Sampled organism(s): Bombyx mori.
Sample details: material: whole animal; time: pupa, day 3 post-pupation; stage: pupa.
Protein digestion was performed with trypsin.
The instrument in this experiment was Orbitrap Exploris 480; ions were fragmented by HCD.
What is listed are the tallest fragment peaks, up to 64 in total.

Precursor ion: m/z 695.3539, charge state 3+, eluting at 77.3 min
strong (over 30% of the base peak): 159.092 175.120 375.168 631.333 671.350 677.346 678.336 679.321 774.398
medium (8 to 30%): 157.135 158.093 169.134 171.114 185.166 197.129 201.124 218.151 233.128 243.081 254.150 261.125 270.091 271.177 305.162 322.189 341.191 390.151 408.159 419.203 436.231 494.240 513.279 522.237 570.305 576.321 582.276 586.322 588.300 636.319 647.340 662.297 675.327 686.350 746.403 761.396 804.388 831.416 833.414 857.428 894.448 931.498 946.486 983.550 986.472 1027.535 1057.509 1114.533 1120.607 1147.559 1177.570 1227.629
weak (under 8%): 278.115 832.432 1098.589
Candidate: VAYHFGVPVGAEWTGTAH(+57.02)K
Confidence: 0.60
Close rivals: VAYHFGVPVGAEWTGTAHK(+57.02) (0.15)
Neutral mass: 2083.040 Da
Annotation for the first candidate: y2 341.191, y4 513.279, y5 570.305, y6 671.350, y7 857.428, y8 986.472, y9 1057.509, y10 1114.533, b2 171.114, b6 675.327, b7 774.398, b8^2 436.231, b10 1027.535, b11 1098.589, b12 1227.629, a7 746.403, internal GVP 254.150, immonium W 159.092